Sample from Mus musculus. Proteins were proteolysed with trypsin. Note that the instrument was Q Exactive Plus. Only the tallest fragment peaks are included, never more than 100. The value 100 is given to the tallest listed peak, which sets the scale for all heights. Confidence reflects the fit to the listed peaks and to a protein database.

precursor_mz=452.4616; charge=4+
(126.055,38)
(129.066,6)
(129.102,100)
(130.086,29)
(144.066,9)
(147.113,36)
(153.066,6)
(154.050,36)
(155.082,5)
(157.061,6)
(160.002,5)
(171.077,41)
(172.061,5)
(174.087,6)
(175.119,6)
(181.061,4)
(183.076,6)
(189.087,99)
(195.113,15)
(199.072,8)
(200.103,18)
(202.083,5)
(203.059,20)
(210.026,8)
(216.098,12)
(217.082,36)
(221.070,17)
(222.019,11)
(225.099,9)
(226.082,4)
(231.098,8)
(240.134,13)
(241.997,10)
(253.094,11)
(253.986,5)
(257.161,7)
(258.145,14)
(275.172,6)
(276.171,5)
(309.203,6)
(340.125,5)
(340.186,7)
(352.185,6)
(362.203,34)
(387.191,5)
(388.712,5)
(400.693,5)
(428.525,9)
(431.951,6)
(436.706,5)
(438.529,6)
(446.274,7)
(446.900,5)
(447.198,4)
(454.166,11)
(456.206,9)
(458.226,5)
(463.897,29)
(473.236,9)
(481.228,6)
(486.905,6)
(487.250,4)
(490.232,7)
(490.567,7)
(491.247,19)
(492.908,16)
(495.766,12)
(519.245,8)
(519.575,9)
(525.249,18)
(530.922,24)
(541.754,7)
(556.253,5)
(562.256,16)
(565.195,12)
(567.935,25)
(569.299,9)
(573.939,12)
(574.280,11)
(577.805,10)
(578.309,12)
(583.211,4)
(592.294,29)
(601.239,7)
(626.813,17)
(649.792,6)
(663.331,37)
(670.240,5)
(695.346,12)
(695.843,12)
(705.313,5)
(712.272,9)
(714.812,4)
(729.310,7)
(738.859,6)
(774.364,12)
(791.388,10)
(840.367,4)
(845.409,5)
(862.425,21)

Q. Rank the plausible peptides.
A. SENSHDFKAQATESQK
ID confidence: firm, 99%

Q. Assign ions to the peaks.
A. [(129.102, "y1-18"), (130.086, "y1-17"), (147.113, "y1"), (174.087, "int(NS-28)"), (189.087, "a2"), (199.072, "b2-18"), (200.103, "int(AQ)"), (202.083, "int(NS)"), (216.098, "int(SQ)"), (217.082, "b2"), (225.099, "int(SH)"), (231.098, "int(TE)"), (253.094, "int(HD)"), (257.161, "y2-18"), (258.145, "y2-17"), (275.172, "y2"), (276.171, "int(FK)"), (340.125, "int(SHD)"), (362.203, "y3"), (387.191, "y7-18^2+"), (454.166, "int(NSHD)"), (463.897, "y12^3+"), (473.236, "y4-18"), (487.250, "y9-17^2+"), (491.247, "y4"), (492.908, "y13^3+"), (495.766, "y9^2+"), (530.922, "y14^3+"), (569.299, "y10^2+"), (573.939, "y15^3+"), (574.280, "y5-18"), (592.294, "y5"), (626.813, "y11^2+"), (649.792, "b12-18^2+"), (663.331, "y6"), (670.240, "b6"), (695.346, "y12^2+"), (695.843, "y12^2+ 13C"), (714.812, "b13-17^2+"), (738.859, "y13^2+"), (774.364, "y7-17"), (791.388, "y7"), (862.425, "y8")]